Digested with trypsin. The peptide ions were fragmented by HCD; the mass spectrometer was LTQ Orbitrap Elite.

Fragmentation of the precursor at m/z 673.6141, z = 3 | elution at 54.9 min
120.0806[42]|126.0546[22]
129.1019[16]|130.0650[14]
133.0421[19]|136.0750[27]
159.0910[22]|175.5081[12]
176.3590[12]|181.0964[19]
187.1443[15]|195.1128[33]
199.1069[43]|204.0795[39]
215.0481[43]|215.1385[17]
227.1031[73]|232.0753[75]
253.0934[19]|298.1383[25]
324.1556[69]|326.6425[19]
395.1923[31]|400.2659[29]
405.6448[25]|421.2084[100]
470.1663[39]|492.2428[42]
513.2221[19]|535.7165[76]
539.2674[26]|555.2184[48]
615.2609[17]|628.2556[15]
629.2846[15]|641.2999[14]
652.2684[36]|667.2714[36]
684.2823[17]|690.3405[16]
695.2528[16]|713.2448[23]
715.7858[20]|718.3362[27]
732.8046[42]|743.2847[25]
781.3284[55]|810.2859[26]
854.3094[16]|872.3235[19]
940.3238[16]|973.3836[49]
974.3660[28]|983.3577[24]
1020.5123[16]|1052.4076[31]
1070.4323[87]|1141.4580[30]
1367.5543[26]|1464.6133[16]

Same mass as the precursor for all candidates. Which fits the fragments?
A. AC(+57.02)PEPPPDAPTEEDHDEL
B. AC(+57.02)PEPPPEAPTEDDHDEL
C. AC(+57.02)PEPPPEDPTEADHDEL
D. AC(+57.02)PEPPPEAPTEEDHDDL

Answer: B
The b and y ion matches total 10 for A, 16 for B, 11 for C and 14 for D.

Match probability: 0.99
Peak annotations:
421.21,int. PEPP
1070.43,y9
535.72,y9++
232.08,b2
324.16,int. PEP
781.33,y14++
973.38,y8
555.22,b5
492.24,int. PPPEA
732.80,y13++
204.08,a2
652.27,b6
1052.41,y9-H2O
395.19,int. PPEA
1141.46,y10
1367.55,y12
743.28,y6
298.14,int. PEA
133.04,C(cam) immonium
872.32,y7
513.22,y4
684.28,y12++
1464.61,y13
854.31,y7-H2O
628.26,y5